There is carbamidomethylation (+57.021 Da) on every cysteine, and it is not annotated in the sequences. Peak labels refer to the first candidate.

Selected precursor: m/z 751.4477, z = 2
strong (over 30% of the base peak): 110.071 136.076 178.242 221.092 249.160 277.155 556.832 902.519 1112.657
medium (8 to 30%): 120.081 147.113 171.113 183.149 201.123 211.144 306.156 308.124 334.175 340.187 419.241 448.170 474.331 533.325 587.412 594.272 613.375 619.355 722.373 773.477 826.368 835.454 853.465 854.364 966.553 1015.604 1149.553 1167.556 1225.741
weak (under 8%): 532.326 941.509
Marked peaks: 147.11 [y1 +K]; 474.33 [y4 +TLL]; 587.41 [y5 +I]; 773.48 [y7 +GE]; 902.52 [y8 +E]; 1015.60 [y9 +L]; 1112.66 [y10 +P]; 556.83 [y10++]; 1225.74 [y11 +L]; 613.38 [y11++]; 277.16 [b2 +YI]; 249.16 [a2]; 183.15 [int. LP-CO]; 211.14 [int. LP]; 340.19 [int. PLE]; 136.08 [Y immonium]
Top hit: YILPLEGEITLLK, 99%
PTMs: none
Elemental formula: C72H120N14O20
Monoisotopic mass: 1500.8803 Da
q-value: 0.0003
Measured neutral mass: 1500.881 Da

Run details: The analysed material came from Prevotella intermedia ATCC 25611 = DSM 20706. The proteins had been digested by trypsin. Instrument: Orbitrap Fusion Lumos (fragmentation by HCD).